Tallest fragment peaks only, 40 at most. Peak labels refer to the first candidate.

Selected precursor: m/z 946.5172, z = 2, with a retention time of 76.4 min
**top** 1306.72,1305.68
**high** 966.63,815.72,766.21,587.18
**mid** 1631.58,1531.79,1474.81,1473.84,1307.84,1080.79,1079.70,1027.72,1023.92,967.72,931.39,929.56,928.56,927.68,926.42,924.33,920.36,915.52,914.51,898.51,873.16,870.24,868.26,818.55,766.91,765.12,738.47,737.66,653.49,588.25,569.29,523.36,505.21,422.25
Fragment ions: 569.29 [b6-H2O]; 587.18 [b6]; 588.25 [b6 iso1]; 653.49 [y13^2]; 737.66 [y15^2]; 766.21 [y16^2]; 815.72 [y17^2]; 926.42 [b9]; 966.63 [y10]; 967.72 [y10 iso1]; 1079.70 [y11]; 1080.79 [y11 iso1]; 1305.68 [y13]; 1306.72 [y13 iso1]; 1473.84 [y15]; 1474.81 [y15 iso1]; 1531.79 [b16-H2O]
Ranking:
1. DM[+15.9949]VGPAPELPALLGTAVPK (fairly confident, 90%)
Modifications: oxidation on M2; Formula: C85H142N20O26S; Monoisotopic mass: 1891.0125 Da; Bonds covered: 6 of 18; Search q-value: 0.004; Measured neutral mass: 1891.020 Da; Order not shown by the fragments: D1-M2, P5-A6, P7-E8, P10-K19

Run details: Digested with trypsin. MS instrument: LTQ Orbitrap Velos | fragmentation: CID. Fragment masses are of low resolution, good to about 0.5 m/z.